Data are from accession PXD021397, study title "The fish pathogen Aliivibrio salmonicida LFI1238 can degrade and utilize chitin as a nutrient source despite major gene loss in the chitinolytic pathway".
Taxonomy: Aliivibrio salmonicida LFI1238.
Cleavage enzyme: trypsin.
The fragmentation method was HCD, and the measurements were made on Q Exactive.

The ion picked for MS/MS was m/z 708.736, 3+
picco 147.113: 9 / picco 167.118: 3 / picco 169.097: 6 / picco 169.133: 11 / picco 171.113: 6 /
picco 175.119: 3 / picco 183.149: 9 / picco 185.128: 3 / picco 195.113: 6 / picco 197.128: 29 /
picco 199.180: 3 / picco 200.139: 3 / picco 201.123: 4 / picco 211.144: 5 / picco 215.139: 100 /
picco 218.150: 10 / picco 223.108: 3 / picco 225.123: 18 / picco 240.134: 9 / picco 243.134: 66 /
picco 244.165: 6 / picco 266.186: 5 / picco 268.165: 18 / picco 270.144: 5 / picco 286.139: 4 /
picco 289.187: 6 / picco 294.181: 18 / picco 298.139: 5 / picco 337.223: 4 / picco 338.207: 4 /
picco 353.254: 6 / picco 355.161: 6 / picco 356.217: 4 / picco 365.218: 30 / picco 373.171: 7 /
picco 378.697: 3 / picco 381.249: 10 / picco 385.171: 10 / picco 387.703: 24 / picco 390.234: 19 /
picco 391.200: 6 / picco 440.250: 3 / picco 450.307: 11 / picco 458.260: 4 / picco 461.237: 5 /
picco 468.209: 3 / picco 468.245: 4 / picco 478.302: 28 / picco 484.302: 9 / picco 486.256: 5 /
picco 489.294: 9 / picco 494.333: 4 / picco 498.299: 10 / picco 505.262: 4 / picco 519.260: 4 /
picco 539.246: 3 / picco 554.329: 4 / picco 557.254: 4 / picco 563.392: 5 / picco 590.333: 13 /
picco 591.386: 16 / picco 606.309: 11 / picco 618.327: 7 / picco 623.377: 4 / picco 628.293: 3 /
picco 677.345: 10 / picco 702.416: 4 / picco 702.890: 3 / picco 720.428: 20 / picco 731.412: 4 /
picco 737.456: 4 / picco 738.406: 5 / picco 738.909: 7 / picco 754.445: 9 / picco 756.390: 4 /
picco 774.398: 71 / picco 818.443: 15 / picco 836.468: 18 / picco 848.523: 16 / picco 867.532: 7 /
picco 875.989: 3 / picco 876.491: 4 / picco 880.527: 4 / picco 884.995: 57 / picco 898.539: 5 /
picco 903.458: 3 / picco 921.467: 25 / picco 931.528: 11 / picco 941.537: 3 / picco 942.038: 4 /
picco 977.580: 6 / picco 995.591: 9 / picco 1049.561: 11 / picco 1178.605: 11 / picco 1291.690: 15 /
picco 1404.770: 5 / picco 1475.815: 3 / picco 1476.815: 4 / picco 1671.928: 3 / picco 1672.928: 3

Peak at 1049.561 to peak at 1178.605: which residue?
Delta = 129.044; match: glutamate (E) (residue mass 129.043).

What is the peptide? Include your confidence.
ELLPPVAILEKFPATDTAAK (prob. 99%)

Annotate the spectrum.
[(147.113, "y1"), (218.150, "y2"), (289.187, "y3"), (390.234, "y4"), (505.262, "y5"), (606.309, "y6"), (677.345, "y7"), (774.398, "y8"), (387.703, "y8 2+"), (921.467, "y9"), (461.237, "y9 2+"), (1049.561, "y10"), (1178.605, "y11"), (1291.690, "y12"), (1404.770, "y13"), (702.890, "y13 2+"), (1475.815, "y14"), (738.406, "y14 2+"), (1671.928, "y16"), (836.468, "y16 2+"), (884.995, "y17 2+"), (590.333, "y17 3+"), (941.537, "y18 2+"), (243.134, "b2"), (356.217, "b3"), (720.428, "b7"), (200.139, "y2-H2O"), (201.123, "y2-NH3"), (756.390, "y8-H2O"), (378.697, "y8-H2O 2+"), (903.458, "y9-H2O"), (875.989, "y17-H2O 2+"), (225.123, "b2-H2O"), (338.207, "b3-H2O"), (702.416, "b7-H2O"), (215.139, "a2"), (167.118, "PP-CO internal"), (169.097, "PA internal"), (169.133, "PV-CO internal"), (183.149, "LP-CO internal"), (185.128, "AI internal"), (195.113, "PP internal"), (197.128, "PV internal"), (211.144, "LP internal"), (268.165, "PVA internal"), (270.144, "PAT internal"), (294.181, "PPV internal"), (365.218, "PPVA internal"), (381.249, "PVAI internal"), (385.171, "PATD internal"), (478.302, "PPVAI internal"), (494.333, "PVAIL internal"), (557.254, "PATDTA internal"), (591.386, "PPVAIL internal"), (623.377, "PVAILE internal"), (738.909, "y14 2+ M+1"), (876.491, "y17-H2O 2+ M+1"), (942.038, "y18 2+ M+1"), (1476.815, "y14 M+1"), (1672.928, "y16 M+1")]
Likely co-fragmented peptide: GIDSLLSIVQM[Oxidation]PK, charge 2, m/z 708.89; its peaks: b2 171.113, y2 244.165, b3 286.139, b4 373.171, y3 391.200, b5 486.256, y4 519.260, y5 618.327, y6 731.412, y7 818.443, y8 931.528